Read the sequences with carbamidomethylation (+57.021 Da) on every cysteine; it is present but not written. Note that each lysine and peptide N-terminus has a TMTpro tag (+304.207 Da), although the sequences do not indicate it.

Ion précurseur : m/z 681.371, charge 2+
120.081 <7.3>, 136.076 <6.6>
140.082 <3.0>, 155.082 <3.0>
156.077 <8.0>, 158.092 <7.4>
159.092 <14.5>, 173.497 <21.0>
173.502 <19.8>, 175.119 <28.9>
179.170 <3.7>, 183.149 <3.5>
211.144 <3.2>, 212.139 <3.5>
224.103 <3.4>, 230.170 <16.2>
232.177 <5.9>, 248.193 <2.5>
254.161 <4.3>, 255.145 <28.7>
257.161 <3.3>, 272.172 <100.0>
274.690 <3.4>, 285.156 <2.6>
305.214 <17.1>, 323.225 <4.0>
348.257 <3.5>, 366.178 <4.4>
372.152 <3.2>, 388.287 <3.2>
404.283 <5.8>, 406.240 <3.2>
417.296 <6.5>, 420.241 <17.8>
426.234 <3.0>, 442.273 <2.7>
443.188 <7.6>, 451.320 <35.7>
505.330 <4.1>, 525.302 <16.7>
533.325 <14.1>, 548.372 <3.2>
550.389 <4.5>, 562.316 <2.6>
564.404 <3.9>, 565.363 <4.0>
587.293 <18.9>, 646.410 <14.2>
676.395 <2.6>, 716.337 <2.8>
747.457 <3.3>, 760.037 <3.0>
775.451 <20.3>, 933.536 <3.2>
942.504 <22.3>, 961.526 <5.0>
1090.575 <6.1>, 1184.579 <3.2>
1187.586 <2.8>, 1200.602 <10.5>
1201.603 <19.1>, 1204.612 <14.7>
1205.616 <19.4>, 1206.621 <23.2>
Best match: DLLEWEPR (prob. 99%)
Modifications: only the fixed ones
Chemical formula: C56[13C]7H97N13[15N]2O18
Calculated monoisotopic mass: 1360.7312 Da
Share of listed intensity explained: 50%
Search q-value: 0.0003
Precursor neutral mass: 1360.727 Da
Annotated peaks: 175.119 is y_1 +R; 272.172 is y_2 +P; 587.293 is y_4 +WE; 716.337 is y_5 +E; 942.504 is y_7 +LL; 420.241 is b_1 +D; 533.325 is b_2 +L; 646.410 is b_3 +L; 775.451 is b_4 +E; 961.526 is b_5 +W; 1090.575 is b_6 +E; 158.092 is y_1-NH3; 254.161 is y_2-H2O; 255.145 is y_2-NH3; 505.330 is a_2; 747.457 is a_4; 933.536 is a_5; 159.092 is imm W; 305.214 is intact tag

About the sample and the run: The sample under study is from Rattus norvegicus. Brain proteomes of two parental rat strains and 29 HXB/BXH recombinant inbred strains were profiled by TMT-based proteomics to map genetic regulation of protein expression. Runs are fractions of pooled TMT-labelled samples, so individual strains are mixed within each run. The sample: material: whole brain. Digestion of the proteins employed trypsin. Spectra were recorded on Orbitrap Fusion using HCD fragmentation.